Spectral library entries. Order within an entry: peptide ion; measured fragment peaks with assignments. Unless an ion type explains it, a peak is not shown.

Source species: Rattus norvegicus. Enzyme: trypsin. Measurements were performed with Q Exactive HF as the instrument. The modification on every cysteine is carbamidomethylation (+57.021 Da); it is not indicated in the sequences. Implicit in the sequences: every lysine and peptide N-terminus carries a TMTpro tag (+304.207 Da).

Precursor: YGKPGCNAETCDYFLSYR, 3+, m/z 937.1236
175.119 92 y1
305.214 78 intact tag
425.214 53 y3
440.283 43 a1
468.277 104 b1
538.298 40 y4
848.430 443 y6
929.606 65 a3
957.601 191 b3
963.457 49 y7
1123.486 71 y8
1224.532 148 y9
1353.577 82 y10
1368.723 39 b7-NH3
1385.748 77 b7
1424.607 65 y11
1456.786 69 b8
1538.657 50 y12
1585.828 111 b9
1686.876 40 b10
1852.762 337 y15
1961.933 192 b12
2124.997 71 b13
2342.086 118 y17
2809.354 999 precursor
How sure: 99%

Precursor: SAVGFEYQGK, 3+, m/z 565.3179
120.081 856 immonium F
136.076 881 immonium Y
305.215 341 intact tag
451.320 333 y1
463.284 240 b2
508.342 759 y2
562.352 296 b3
619.374 999 b4
636.401 194 y3
738.448 140 a5
766.442 354 b5
895.486 561 b6
How sure: 99%

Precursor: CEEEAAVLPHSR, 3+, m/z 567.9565
110.071 304 immonium H
175.119 137 y1
200.109 49 y3^2+
235.119 118 internal-PH
241.082 110 internal-EE-H2O
248.635 180 y4^2+
259.092 101 internal-EE
262.151 67 y2
305.215 98 intact tag
382.184 49 y3-NH3
399.210 88 y3
465.245 319 b1
479.236 125 y4-NH3
496.263 999 y4
594.288 421 b2
609.347 436 y5
695.336 62 a3
705.319 50 b3-H2O
708.415 392 y6
723.330 629 b3
779.452 342 y7
824.377 70 a4
834.362 68 b4-H2O
850.489 264 y8
852.373 767 b4
923.410 427 b5
979.527 88 y9
994.447 486 b6
1093.516 115 b7
How sure: 99%

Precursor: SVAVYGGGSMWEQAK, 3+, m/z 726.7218
136.076 295 immonium Y
159.092 520 immonium W
305.214 105 intact tag
316.129 83 internal-WE
392.246 64 b1
451.320 675 y1
491.315 119 b2
522.357 559 y2
562.352 448 b3
633.389 166 y3-NH3
650.416 387 y3
661.420 999 b4
761.448 92 y4-H2O
779.458 390 y4
824.484 487 b5
881.505 144 b6
938.526 215 b7
965.538 206 y5
995.549 208 b8
1054.586 98 a9
1064.570 356 b9-H2O
1082.581 392 b9
1185.625 74 a10
1195.610 134 b10-H2O
1213.621 235 b10
1399.699 148 b11
How sure: 99%